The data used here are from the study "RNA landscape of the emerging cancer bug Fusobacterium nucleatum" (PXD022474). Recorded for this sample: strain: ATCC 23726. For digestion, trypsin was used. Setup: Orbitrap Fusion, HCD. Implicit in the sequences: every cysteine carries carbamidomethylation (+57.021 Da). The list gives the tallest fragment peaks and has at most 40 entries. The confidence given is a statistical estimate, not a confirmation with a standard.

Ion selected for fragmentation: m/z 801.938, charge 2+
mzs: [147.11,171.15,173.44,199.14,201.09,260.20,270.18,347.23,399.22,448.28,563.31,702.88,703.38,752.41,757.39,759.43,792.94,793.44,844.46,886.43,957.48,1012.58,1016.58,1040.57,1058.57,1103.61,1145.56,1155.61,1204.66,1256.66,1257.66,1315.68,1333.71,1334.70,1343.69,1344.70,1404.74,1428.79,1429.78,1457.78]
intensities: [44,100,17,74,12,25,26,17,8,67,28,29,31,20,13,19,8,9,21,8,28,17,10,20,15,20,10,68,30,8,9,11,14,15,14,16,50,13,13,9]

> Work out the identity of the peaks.
m/z 147.11: y1+
m/z 171.15: a2+
m/z 199.14: b2+
m/z 201.09: internal AE
m/z 260.20: y2+
m/z 270.18: b3+
m/z 347.23: y3+
m/z 399.22: b4+
m/z 448.28: y4+
m/z 563.31: y5+
m/z 702.88: y13++
m/z 703.38: y13++ 13C
m/z 752.41: y14++
m/z 759.43: y7+
m/z 792.94: p-H2O++
m/z 793.44: p-NH3++
m/z 844.46: b8+
m/z 1012.58: a10+
m/z 1016.58: y9+
m/z 1040.57: b10+
m/z 1103.61: y10+
m/z 1155.61: b11+
m/z 1204.66: y11+
m/z 1256.66: b12+
m/z 1257.66: b12+ 13C
m/z 1315.68: y12-H2O+
m/z 1333.71: y12+
m/z 1334.70: y12+ 13C
m/z 1343.69: b13+
m/z 1344.70: b13+ 13C
m/z 1404.74: y13+

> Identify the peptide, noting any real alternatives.
1. VVAETSTRPVN(+0.98)TSIK (prob. 99%)

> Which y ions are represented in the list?
y1, y2, y3, y4, y5, y7, y9, y10, y11, y12, y13 and y14.

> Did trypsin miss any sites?
No.

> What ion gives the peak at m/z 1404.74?
Peak m/z 1404.74 -> y13+: the last 13 residues (AETSTRPVNTSIK), charge 1+.